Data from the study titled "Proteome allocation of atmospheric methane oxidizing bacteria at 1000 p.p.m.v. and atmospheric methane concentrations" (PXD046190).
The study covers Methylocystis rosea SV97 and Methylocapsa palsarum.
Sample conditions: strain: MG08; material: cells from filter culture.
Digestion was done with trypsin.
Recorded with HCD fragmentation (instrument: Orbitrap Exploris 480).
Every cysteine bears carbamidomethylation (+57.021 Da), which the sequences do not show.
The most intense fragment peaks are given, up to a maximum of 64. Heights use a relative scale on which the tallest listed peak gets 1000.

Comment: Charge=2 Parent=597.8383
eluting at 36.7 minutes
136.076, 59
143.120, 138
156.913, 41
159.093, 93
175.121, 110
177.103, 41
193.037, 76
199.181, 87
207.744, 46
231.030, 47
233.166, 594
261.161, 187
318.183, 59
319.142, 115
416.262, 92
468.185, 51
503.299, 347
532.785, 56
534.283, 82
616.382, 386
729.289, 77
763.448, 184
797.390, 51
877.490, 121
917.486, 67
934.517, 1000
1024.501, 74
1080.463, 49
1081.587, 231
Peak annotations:
y1 +R: 175.121
y4 +GAL: 416.262
y5 +S: 503.299
y6 +L: 616.382
y7 +F: 763.448
y8 +N: 877.490
y9 +G: 934.517
y10 +F: 1081.587
b2 +IF: 261.161
b3 +G: 318.183
y9-NH3: 917.486
y10-NH3²⁺: 532.785
a2: 233.166
internal FGN: 319.142
Candidate: IFGNFLSGALR
Confidence: 99%
Formula: C56H87N15O14 | Calculated mass: 1193.6557 Da | Mass error: +5.3 ppm | Explained intensity: 78% | Bond coverage: 8 of 10 | From protein: ATP synthase subunit c (atpE, A0A1I3WBM8) | Peptide ends: one end was not made by the enzyme | Stretches of unproven order: G8-L10